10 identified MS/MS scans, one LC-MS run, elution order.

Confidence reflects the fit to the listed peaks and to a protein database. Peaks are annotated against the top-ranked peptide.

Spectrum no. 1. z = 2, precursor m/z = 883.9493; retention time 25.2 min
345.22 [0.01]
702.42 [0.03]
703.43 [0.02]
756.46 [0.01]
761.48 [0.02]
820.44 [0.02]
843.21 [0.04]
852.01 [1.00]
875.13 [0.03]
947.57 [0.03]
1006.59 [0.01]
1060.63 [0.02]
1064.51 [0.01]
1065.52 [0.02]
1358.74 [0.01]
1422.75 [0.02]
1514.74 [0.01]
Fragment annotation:
| m/z | ion |
|---|---|
| 761.48 | y8 |
| 947.57 | y10 +SV |
| 1060.63 | y11 +I |
| 1422.75 | y14 +M[+15.9949]SQ |
| 345.22 | b1 +[+229.1629]-D |
| 820.44 | b5 |
| 1006.59 | b7 +SV |
| 875.13 | precursor-H2O++ |
Plausible peptides:
- [+229.1629]-DM[+15.9949]SQISVSQGAGVSR (90%)
Order not fixed by the main ion series: M2-Q4, S6-V7, S8-R15

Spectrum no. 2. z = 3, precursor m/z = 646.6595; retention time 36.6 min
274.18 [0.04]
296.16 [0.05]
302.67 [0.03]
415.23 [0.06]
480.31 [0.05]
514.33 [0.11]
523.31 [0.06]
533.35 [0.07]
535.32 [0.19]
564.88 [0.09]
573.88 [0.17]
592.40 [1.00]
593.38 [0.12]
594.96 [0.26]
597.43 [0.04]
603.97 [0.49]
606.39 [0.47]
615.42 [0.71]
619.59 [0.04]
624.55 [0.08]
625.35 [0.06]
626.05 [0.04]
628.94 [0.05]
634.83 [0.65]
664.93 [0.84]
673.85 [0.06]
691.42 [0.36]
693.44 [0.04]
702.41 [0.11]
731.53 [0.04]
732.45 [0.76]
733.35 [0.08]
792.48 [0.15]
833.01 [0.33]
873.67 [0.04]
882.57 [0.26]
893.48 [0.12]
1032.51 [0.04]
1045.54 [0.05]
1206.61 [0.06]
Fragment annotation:
| m/z | ion |
|---|---|
| 274.18 | y2 +VR |
| 535.32 | y4 +NM[+15.9949] |
| 592.40 | y5 +G |
| 691.42 | y6 +V |
| 792.48 | y7 +T |
| 893.48 | y8 +T |
| 1206.61 | y11 +PSE |
| 603.97 | y11++ |
| 533.35 | b3 +[+229.1629]-MTA |
| 732.45 | b5 +AQ |
| 415.23 | b6++ +P |
| 1045.54 | b8 +SE |
| 523.31 | b8++ |
| 573.88 | b9++ +T |
| 624.55 | b10++ +T |
| 673.85 | b11++ +V |
| 702.41 | b12++ +G |
| 833.01 | b14++ +NM[+15.9949] |
| 882.57 | b15++ +V |
| 594.96 | y11-H2O++ |
| 514.33 | b8-H2O++ |
| 564.88 | b9-H2O++ |
| 615.42 | b10-H2O++ |
| 664.93 | b11-H2O++ |
| 693.44 | b12-H2O++ |
| 873.67 | b15-H2O++ |
| 593.38 | y5 13C |
| 733.35 | b5 13C |
Plausible peptides:
- [+229.1629]-MTAAQPSETTVGNM[+15.9949]VR (99%)
Order not fixed by the main ion series: M1-A3, A4-Q5, S7-E8, N13-M14

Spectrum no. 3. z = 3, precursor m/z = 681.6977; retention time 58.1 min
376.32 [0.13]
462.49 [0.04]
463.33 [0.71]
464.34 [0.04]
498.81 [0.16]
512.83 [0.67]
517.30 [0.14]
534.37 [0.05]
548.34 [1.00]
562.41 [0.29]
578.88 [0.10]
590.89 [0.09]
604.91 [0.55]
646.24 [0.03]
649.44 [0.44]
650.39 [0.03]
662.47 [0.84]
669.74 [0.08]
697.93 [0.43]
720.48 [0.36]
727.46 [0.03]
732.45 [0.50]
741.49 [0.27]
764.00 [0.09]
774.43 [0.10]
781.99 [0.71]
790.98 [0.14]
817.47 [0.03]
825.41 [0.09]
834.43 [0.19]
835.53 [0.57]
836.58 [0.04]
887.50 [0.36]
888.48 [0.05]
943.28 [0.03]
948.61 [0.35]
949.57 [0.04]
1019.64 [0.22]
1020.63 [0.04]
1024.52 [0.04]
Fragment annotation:
| m/z | ion |
|---|---|
| 376.32 | y1 +K[+229.1629] |
| 463.33 | y2 +S |
| 562.41 | y3 +V |
| 649.44 | y4 +S |
| 720.48 | y5 +A |
| 835.53 | y6 +D |
| 948.61 | y7 +I |
| 1019.64 | y8 +A |
| 578.88 | y9++ +H |
| 764.00 | y12++ +EQL |
| 517.30 | b3 +[+229.1629]-DGD |
| 646.24 | b4 +E |
| 774.43 | b5 +Q |
| 887.50 | b6 +L |
| 1024.52 | b7 +H |
| 512.83 | b7++ |
| 604.91 | b9++ +AI |
| 662.47 | b10++ +D |
| 697.93 | b11++ +A |
| 741.49 | b12++ +S |
| 790.98 | b13++ +V |
| 834.43 | b14++ +S |
| 817.47 | y6-H2O |
| 732.45 | b12-H2O++ |
| 781.99 | b13-H2O++ |
| 825.41 | b14-H2O++ |
| 548.34 | b8++ or y13+++ |
| 464.34 | y2 13C |
| 650.39 | y4 13C |
| 836.58 | y6 13C |
| 888.48 | b6 13C |
| 949.57 | y7 13C |
| 1020.63 | y8 13C |
Plausible peptides:
- [+229.1629]-DGDEQLHAIDASVSK[+229.1629] (99%)
Order not fixed by the main ion series: D1-D3

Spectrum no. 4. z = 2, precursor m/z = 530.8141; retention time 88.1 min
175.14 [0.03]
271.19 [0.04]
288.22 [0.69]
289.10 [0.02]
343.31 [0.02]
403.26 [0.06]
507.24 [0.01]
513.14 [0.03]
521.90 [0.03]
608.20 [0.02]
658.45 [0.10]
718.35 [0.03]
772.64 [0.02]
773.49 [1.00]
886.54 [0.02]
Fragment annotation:
| m/z | ion |
|---|---|
| 175.14 | y1 +R |
| 288.22 | y2 +L |
| 403.26 | y3 +D |
| 718.35 | y6 +SLD |
| 343.31 | b1 +[+229.1629]-I |
| 658.45 | b4 +SLD |
| 773.49 | b5 +D |
| 886.54 | b6 +L |
| 271.19 | y2-NH3 |
| 521.90 | precursor-H2O++ |
Plausible peptides:
- [+229.1629]-ISLDDLR (85%)
- [+229.1629]-LSLDDIR (10%)
These differ only by I and L, which have the same mass.
Order not fixed by the main ion series: S2-D4

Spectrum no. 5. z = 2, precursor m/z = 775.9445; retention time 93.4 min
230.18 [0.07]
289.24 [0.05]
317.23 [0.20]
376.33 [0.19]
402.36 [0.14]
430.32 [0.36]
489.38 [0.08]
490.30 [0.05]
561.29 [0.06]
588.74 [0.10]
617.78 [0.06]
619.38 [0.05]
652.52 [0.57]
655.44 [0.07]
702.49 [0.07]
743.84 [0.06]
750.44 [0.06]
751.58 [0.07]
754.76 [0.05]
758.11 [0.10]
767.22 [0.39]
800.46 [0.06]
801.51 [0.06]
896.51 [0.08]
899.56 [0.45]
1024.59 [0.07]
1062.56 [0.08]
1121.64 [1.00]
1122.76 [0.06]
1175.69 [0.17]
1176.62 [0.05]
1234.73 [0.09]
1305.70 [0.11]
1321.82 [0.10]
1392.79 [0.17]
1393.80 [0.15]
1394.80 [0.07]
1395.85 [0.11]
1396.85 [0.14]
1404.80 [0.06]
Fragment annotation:
| m/z | ion |
|---|---|
| 376.33 | y1 +K[+229.1629] |
| 489.38 | y2 +I |
| 652.52 | y3 +Y |
| 896.51 | y5 +ED |
| 1024.59 | y7 +GA |
| 1121.64 | y8 +P |
| 561.29 | y8++ |
| 1234.73 | y9 +L |
| 617.78 | y9++ |
| 317.23 | b1 +[+229.1629]-S |
| 430.32 | b2 +L |
| 655.44 | b5 +PGA |
| 899.56 | b7 +ED |
| 1062.56 | b8 +Y |
| 1175.69 | b9 +I |
| 750.44 | y4-NH3 |
| 289.24 | a1 |
| 402.36 | a2 |
| 767.22 | precursor-H2O++ |
| 1122.76 | y8 13C |
| 1176.62 | b9 13C |
Plausible peptides:
- [+229.1629]-SLPGAEDYIK[+229.1629] (99%)
Order not fixed by the main ion series: G4-A5, E6-D7

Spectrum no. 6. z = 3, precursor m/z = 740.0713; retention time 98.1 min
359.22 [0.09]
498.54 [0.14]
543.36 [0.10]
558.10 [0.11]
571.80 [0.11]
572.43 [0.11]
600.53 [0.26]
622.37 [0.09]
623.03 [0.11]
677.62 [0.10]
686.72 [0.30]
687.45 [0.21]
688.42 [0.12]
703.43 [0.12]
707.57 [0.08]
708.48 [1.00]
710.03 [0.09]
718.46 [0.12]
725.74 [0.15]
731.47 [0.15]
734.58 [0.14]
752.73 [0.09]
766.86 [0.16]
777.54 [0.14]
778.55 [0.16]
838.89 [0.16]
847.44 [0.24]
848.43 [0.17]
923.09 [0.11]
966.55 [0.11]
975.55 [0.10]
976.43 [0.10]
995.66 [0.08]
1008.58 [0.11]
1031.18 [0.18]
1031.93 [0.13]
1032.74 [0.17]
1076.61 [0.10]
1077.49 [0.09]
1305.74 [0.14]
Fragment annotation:
| m/z | ion |
|---|---|
| 543.36 | y5 |
| 600.53 | y6 +G |
| 687.45 | y7 +S |
| 847.44 | y8 +C[+57.0215] |
| 975.55 | y9 +Q |
| 1076.61 | y10 +T |
| 995.66 | b7 |
| 498.54 | b7++ |
| 622.37 | b9++ +FT |
| 686.72 | b10++ +Q |
| 766.86 | b11++ +C[+57.0215] |
| 838.89 | b13++ +SG |
| 677.62 | b10-H2O++ |
| 688.42 | y7 13C |
Plausible peptides:
- [+229.1629]-QRPTIGLFTQC[+57.0215]SGPASLR (90%)
Order not fixed by the main ion series: Q1-L7, P14-R18

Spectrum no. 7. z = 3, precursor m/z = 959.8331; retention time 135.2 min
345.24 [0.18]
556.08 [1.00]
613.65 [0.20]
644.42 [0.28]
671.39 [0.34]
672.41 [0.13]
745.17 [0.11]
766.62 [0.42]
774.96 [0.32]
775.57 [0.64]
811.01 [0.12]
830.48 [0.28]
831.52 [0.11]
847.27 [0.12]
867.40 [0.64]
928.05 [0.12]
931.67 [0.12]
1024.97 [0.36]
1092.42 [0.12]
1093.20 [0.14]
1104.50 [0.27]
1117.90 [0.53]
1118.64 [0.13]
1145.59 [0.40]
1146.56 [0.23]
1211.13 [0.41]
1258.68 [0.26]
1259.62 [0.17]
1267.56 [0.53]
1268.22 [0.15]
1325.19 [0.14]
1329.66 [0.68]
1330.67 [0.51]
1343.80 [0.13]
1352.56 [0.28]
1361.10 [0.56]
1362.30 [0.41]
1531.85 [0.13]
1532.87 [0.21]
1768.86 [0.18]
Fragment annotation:
| m/z | ion |
|---|---|
| 671.39 | y6 |
| 556.08 | y10++ |
| 613.65 | y11++ +D |
| 774.96 | y14++ +PPE |
| 867.40 | y16++ +LA |
| 931.67 | y17++ +E |
| 1024.97 | y19++ +EG |
| 1117.90 | y21++ +GE |
| 1267.56 | y24++ +LGE |
| 345.24 | b1 +[+229.1629]-D |
| 644.42 | b4 +LGE |
| 830.48 | b6 +GE |
| 1145.59 | b9 +EGE |
| 1258.68 | b10 +L |
| 1329.66 | b11 +A |
| 1104.50 | b19++ |
| 1352.56 | b24++ |
| 1531.85 | y14-NH3 |
| 672.41 | y6 13C |
| 831.52 | b6 13C |
| 1146.56 | b9 13C |
| 1259.62 | b10 13C |
| 1330.67 | b11 13C |
Plausible peptides:
- [+229.1629]-DLGEGEEGELAPPEDLLGRPQALSR (90%)
Order not fixed by the main ion series: L2-E4, G5-E6, E7-G8, P12-E14, L16-R19, P20-S24

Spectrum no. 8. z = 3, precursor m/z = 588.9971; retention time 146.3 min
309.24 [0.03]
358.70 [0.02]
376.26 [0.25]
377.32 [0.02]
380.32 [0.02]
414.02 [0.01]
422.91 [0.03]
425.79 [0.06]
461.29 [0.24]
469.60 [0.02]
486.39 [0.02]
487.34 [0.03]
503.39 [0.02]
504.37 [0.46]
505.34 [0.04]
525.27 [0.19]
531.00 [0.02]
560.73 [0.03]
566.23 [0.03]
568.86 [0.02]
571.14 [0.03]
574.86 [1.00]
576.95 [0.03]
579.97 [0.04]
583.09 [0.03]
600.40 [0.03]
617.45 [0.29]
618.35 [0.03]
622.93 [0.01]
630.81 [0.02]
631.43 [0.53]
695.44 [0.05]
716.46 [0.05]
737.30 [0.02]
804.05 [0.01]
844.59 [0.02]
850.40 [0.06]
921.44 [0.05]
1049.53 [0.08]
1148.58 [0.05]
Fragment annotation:
| m/z | ion |
|---|---|
| 376.26 | y1 +K[+229.1629] |
| 504.37 | y2 +Q |
| 617.45 | y3 +L |
| 309.24 | y3++ |
| 716.46 | y4 +V |
| 358.70 | y4++ |
| 844.59 | y5 +Q |
| 422.91 | y5++ |
| 737.30 | b4 |
| 850.40 | b5 +L |
| 425.79 | b5++ |
| 921.44 | b6 +A |
| 461.29 | b6++ |
| 1049.53 | b7 +Q |
| 525.27 | b7++ |
| 1148.58 | b8 +V |
| 574.86 | b8++ |
| 631.43 | b9++ +L |
| 695.44 | b10++ +Q |
| 486.39 | y2-H2O |
| 487.34 | y2-NH3 |
| 600.40 | y3-NH3 |
| 583.09 | precursor-H2O+++ |
| 377.32 | y1 13C |
| 505.34 | y2 13C |
| 618.35 | y3 13C |
Plausible peptides:
- [+229.1629]-MESC[+57.0215]LAQVLQK[+229.1629] (99%)
Order not fixed by the main ion series: M1-C4

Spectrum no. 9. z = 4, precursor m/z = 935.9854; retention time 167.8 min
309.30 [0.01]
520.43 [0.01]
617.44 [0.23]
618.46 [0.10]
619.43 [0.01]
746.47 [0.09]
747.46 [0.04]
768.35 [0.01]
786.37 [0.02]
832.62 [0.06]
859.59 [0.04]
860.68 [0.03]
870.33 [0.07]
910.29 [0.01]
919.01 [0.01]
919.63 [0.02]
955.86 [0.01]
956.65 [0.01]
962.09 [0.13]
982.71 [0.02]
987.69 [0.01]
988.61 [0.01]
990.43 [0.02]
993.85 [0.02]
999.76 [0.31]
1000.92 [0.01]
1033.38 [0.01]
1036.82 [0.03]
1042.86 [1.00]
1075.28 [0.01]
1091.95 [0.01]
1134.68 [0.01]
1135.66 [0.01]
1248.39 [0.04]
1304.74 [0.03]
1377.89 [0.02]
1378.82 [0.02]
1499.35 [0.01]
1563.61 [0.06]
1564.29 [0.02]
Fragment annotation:
| m/z | ion |
|---|---|
| 617.44 | y4 |
| 746.47 | y5 +E |
| 859.59 | y6 +L |
| 618.46 | y4 13C |
| 747.46 | y5 13C |
| 860.68 | y6 13C |
Plausible peptides:
- [+229.1629]-DSGFVHIHTPIITSNDSEGAGELFQLEPSGK[+229.1629] (90%)
Order not fixed by the main ion series: D1-Q25, P28-K31

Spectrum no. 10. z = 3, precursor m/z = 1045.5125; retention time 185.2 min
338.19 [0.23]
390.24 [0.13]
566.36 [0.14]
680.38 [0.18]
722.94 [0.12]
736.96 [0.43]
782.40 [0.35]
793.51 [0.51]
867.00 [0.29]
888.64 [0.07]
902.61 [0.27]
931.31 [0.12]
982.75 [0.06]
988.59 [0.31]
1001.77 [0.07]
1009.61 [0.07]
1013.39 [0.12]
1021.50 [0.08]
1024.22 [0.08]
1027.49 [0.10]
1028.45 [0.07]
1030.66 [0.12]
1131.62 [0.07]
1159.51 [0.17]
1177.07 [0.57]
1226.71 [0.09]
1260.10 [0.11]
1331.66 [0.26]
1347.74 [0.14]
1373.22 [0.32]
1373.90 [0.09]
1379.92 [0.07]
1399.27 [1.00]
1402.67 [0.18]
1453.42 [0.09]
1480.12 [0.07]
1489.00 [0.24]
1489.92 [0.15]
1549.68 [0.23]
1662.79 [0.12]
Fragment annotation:
| m/z | ion |
|---|---|
| 338.19 | y2 +YR |
| 782.40 | y6 |
| 1159.51 | y9 +DFD |
| 1331.66 | y11 +GD |
| 1402.67 | y12 +A |
| 1549.68 | y13 +F |
| 1662.79 | y14 +I |
| 888.64 | y15++ +L |
| 1260.10 | y20++ |
| 1373.22 | y22++ +PE |
| 390.24 | b1 +[+229.1629]-C[+57.0215] |
| 1131.62 | b6 |
| 566.36 | b6++ |
| 680.38 | b8++ +PM |
| 736.96 | b9++ +L |
| 793.51 | b10++ +I |
| 867.00 | b11++ +F |
| 902.61 | b12++ +A |
| 931.31 | b13++ +G |
| 988.59 | b14++ +D |
| 1177.07 | b17++ +DFD |
| 1226.71 | b18++ +V |
| 1399.27 | b21++ +TED |
| 1027.49 | y8-NH3 |
| 1028.45 | y8-NH3 13C |
Plausible peptides:
- [+229.1629]-C[+57.0215]PEGTK[+229.1629]PMLIFAGDDFDVTEDYR (99%)
Order not fixed by the main ion series: P2-E3, G4-K6, P7-M8, D15-D17, T19-D21, Y22-R23

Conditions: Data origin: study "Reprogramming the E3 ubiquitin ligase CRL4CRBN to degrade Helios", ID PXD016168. Sample species: Homo sapiens. Enzyme: trypsin. Setup: Orbitrap Fusion Lumos, CID. Fragment masses are of low resolution, good to about 0.5 m/z.